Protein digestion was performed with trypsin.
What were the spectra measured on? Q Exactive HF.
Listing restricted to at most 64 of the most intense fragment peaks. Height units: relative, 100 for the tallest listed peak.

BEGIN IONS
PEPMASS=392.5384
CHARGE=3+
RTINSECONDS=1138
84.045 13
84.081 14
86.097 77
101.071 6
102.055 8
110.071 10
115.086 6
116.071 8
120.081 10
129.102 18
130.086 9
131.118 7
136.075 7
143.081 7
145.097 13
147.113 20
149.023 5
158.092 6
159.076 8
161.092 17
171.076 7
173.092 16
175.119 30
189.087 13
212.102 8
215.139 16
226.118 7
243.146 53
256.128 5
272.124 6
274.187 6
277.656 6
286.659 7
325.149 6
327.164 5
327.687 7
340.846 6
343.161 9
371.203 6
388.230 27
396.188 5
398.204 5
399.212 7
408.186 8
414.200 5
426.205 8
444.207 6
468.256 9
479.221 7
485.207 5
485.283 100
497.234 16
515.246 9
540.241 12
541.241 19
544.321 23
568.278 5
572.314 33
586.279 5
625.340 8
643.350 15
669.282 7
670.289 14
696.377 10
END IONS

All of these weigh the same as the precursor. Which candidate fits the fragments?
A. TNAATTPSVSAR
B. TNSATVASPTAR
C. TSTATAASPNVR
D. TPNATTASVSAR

C
Matched b and y ions: 1 for A, 1 for B, 9 for C and 2 for D.

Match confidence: secure
What each peak is: 175.119 -> y1; 274.187 -> y2; 388.230 -> y3; 485.283 -> y4; 243.146 -> y4^2; 572.314 -> y5; 286.659 -> y5^2; 643.350 -> y6; 189.087 -> b2; 158.092 -> y1-NH3; 371.203 -> y3-NH3; 468.256 -> y4-NH3; 277.656 -> y5-H2O^2; 625.340 -> y6-H2O; 696.377 -> y7-H2O; 171.076 -> b2-H2O; 272.124 -> b3-H2O; 343.161 -> b4-H2O; 444.207 -> b5-H2O; 515.246 -> b6-H2O; 586.279 -> b7-H2O; 161.092 -> a2; 115.086 -> int AA-CO; 143.081 -> int AA; 145.097 -> int TA-CO; 159.076 -> int AS; 173.092 -> int TA; 212.102 -> int PN; 256.128 -> int ASP; 327.164 -> int AASP; 398.204 -> int SPNV